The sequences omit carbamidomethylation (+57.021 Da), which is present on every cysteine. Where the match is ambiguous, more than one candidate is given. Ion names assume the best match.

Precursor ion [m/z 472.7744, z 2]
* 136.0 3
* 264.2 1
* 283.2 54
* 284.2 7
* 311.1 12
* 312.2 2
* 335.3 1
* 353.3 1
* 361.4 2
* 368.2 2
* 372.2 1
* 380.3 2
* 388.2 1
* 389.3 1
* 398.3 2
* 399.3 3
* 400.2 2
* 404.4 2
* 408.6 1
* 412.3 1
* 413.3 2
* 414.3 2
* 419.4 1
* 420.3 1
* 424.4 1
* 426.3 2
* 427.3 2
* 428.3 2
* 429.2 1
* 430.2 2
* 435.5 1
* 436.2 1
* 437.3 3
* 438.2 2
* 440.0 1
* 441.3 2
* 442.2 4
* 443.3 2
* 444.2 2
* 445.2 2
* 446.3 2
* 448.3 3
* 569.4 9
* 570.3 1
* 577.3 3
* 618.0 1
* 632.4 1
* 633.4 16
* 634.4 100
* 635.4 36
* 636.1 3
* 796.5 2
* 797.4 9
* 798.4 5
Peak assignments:
  448.3 y4+
  577.3 y5+ +E
  634.4 y6+ +G
  797.4 y7+ +Y
  399.3 y7++
  311.1 b2+ +FY
  283.2 a2+
  136.0 Imm-Y
  635.4 y6+ 13C
  798.4 y7+ 13C
Match: FYGELALK[Label:2H(4)]
P(correct): 0.99
Next best: none
Mods: a SILAC label on K8
Calculated mass: 943.5317 Da
Precursor mass error: +2.7 ppm
Backbone bonds with an ion: 4 of 7
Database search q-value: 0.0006
Protein match: DNA-dependent protein kinase catalytic subunit (PRKDC, P78527)
Taxon: Homo sapiens
Neutral mass: 943.534 Da

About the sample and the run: Derived from Homo sapiens. The sample: strain: RPE-1; material: cell lysate; extract: GFP nanotrap immunoprecipitation; silac channels: GFP (light), GFP-SNX3 (medium), GFP-SNX12 (heavy). Proteolysis was carried out with trypsin. Peptides were fragmented with CID and the spectra were recorded on LTQ Orbitrap Velos. Fragments were measured at unit resolution, so match them within 0.5 m/z.